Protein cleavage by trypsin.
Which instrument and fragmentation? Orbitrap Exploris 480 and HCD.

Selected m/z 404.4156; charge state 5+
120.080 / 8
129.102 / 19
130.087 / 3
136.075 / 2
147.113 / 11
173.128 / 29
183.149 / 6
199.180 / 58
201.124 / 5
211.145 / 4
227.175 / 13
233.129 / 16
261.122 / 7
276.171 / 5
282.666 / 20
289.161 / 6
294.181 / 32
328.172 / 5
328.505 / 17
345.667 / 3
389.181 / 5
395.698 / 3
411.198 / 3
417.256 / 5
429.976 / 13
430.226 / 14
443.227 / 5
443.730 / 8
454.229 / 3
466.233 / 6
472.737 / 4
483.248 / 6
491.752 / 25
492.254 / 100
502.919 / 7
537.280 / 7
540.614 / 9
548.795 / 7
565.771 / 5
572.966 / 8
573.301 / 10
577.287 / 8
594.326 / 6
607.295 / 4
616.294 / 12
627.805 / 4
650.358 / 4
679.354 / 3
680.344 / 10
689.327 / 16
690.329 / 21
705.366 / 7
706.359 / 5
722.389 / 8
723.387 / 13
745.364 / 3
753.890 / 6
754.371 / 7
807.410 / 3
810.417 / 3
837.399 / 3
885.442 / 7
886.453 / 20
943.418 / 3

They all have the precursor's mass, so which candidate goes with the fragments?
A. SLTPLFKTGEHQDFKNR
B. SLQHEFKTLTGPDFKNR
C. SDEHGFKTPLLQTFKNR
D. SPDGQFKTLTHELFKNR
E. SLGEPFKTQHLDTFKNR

Answer A: SLTPLFKTGEHQDFKNR. How many b and y ions does each candidate match? 15 for A, 6 for B, 3 for C, 3 for D and 4 for E.

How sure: secure, 99%
Matched peaks: 120.08 imm F, 173.13 a2, 201.12 b2, 282.67 y4^2, 289.16 y2, 395.70 y6-NH3^2, 411.20 y10^3, 417.26 y3, 472.74 y7^2, 502.92 y12^3, 540.61 y13^3, 565.77 y9^2, 572.97 y14^3, 573.30 y14^3 iso1, 607.30 y10-H2O^2, 616.29 y10^2, 679.35 y5, 680.34 y11^2, 745.36 y12-NH3^2, 807.41 y6, 810.42 y13^2